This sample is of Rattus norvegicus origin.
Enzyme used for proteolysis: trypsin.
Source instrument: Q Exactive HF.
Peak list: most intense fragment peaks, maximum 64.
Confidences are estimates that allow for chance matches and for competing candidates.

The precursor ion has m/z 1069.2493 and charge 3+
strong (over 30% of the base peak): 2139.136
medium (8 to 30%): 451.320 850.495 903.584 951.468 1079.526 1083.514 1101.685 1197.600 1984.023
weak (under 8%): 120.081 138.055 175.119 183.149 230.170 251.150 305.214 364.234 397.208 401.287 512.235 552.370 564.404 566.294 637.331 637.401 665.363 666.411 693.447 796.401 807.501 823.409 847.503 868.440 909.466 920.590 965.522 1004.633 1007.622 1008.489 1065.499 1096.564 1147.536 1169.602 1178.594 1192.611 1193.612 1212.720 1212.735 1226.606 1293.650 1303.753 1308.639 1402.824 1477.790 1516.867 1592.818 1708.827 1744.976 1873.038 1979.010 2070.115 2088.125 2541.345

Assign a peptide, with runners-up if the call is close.
1. IHISDVMATDLPGLEDLGVQPTPLELK[TMTpro] (99%)

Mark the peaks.
b2 = 251.150 | whole tag = 305.214 | b3 = 364.234 | int(PGLE) = 397.208 | y1 = 451.320 | int(PGLED) = 512.235 | y2 = 564.404 | b5 = 566.294 | b6 = 665.363 | y3 = 693.447 | b7 = 796.401 | y5 = 903.584 | y6 = 1004.633 | b10-H2O = 1065.499 | b10 = 1083.514 | y7 = 1101.685 | b11-H2O = 1178.594 | y8-NH3 = 1212.720 | b12 = 1293.650

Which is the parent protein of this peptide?
NADH dehydrogenase [ubiquinone] 1 alpha subcomplex subunit 9, mitochondrial (Ndufa9, Q5BK63), residues 322 to 348.